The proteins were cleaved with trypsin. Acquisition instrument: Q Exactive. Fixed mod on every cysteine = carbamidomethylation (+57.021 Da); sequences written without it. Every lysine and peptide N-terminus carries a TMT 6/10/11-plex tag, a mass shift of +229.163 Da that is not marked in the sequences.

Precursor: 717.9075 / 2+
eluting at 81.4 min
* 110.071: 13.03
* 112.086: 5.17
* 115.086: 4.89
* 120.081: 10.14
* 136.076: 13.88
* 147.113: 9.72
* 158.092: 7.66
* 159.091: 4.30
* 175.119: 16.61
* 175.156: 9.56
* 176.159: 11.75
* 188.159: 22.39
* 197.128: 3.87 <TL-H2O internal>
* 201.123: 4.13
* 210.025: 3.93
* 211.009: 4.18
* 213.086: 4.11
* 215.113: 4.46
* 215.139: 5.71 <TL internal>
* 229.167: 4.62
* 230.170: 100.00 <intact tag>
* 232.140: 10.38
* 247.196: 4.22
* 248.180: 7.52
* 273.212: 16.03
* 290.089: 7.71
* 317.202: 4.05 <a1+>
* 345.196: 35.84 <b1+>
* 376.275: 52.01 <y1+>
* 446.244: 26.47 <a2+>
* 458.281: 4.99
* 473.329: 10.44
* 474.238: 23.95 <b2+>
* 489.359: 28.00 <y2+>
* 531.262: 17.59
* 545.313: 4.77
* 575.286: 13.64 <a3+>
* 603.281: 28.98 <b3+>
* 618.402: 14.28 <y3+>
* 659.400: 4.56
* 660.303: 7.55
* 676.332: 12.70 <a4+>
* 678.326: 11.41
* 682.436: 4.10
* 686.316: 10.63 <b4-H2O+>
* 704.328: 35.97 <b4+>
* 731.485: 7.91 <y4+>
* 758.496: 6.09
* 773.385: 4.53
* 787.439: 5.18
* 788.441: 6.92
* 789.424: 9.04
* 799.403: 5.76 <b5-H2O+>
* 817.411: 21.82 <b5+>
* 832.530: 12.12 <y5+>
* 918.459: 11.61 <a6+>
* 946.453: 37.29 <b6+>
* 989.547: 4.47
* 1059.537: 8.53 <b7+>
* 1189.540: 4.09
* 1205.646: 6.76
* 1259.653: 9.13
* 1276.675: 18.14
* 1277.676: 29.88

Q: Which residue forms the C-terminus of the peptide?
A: K, lysine.

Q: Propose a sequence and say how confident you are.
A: DEETLELK [0.99]

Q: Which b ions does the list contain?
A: b1, b2, b3, b4, b5, b6 and b7.